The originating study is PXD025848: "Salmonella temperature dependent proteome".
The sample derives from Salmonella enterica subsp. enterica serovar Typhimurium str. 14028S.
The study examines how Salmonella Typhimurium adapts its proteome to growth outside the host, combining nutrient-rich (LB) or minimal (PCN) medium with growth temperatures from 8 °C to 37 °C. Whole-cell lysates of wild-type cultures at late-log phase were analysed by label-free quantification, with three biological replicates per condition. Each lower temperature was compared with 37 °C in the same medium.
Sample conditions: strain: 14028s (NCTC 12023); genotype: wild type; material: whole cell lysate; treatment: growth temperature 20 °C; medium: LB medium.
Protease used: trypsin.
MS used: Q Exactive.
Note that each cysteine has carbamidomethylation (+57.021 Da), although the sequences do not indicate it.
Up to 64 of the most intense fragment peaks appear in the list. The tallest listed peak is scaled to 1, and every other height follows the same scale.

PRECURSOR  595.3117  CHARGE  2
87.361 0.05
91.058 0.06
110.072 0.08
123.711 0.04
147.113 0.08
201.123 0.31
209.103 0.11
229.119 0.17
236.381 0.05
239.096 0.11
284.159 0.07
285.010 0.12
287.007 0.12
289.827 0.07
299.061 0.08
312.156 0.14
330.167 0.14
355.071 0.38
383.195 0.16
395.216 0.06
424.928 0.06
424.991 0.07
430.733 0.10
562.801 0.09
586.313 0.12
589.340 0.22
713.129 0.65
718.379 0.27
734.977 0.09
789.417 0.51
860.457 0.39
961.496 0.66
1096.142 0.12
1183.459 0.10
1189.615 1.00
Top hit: DLTAAEGQTRK (prob. 99%)
Modified residues: none
Chemical formula: C48H84N16O19
Monoisotopic mass: 1188.6099 Da
Precursor error: -0.9 ppm
Explained intensity: 63%
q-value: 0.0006
Order not shown by the fragments: D1-L2, G7-R10
Annotation:
147.113  y1
201.123  a2
229.119  b2
312.156  b3-H2O
330.167  b3
383.195  b4-H2O
395.216  y7^2+
430.733  y8^2+
586.313  precursor-H2O^2+
589.340  y5
718.379  y6
789.417  y7
860.457  y8
961.496  y9
1189.615  precursor